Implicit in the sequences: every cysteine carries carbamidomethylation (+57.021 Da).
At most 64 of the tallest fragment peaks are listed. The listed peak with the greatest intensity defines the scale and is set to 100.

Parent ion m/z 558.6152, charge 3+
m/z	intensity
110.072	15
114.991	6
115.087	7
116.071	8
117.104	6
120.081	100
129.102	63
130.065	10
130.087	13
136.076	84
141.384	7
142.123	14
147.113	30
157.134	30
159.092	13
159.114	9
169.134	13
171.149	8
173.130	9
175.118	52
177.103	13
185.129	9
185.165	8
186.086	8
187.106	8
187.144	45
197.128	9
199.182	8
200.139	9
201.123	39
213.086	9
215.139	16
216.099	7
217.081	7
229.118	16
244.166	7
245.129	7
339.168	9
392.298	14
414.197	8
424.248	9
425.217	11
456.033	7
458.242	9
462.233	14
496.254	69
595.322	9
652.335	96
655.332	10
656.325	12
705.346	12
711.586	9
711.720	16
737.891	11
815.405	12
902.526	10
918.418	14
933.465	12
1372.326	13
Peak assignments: {"120.081": "Imm-F", "652.335": "y6", "136.076": "Imm-Y", "496.254": "y4", "175.118": "y1", "201.123": "internal ID-CO", "229.118": "internal ID", "177.103": "a2", "815.405": "y7", "425.217": "y3", "595.322": "y5"}
Interpretation: GFQNLIDAYGVASYR, 90%
PTMs: none
Explained intensity: 45%
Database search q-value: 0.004
Organism: Apis mellifera
Order not fixed by the main ion series: G1-A8, S13-Y14

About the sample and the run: Source species: Apis mellifera. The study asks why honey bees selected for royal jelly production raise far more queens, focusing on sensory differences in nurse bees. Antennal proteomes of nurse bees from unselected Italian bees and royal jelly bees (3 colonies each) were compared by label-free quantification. Nurse bee antennae homogenized in liquid nitrogen, urea/thiourea/CHAPS lysis, trypsin digestion, high pH reversed-phase fractionation into 7 fractions; nano-LC-MS/MS on Q Exactive HF with EASY-nLC 1200; label-free quantification in PEAKS. Protein cleavage by trypsin.